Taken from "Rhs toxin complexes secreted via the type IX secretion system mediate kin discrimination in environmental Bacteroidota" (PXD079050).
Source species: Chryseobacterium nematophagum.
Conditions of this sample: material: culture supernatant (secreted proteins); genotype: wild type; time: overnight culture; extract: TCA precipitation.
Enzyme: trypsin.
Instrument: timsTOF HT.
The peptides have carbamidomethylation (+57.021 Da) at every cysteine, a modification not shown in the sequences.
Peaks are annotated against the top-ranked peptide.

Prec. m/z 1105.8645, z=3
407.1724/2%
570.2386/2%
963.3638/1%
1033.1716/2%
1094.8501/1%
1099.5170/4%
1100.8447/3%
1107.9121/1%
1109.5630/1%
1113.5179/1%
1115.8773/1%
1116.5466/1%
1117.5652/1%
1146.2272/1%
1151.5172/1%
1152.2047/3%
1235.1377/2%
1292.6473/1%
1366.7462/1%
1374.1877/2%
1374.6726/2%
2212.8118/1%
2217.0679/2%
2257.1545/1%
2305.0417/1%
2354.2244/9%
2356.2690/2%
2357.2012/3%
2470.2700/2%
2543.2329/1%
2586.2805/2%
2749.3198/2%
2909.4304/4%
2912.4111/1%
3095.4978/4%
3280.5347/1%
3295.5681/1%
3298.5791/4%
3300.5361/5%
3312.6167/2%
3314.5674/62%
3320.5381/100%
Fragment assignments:
407.1724  b3
570.2386  b4
1366.7462  y12
2257.1545  y21
2354.2244  y22
2909.4304  y26
3095.4978  y27
Candidate sequences: {"GYWYYDNPSTSLTGGTWRPLLLDACSPKP": "60%"}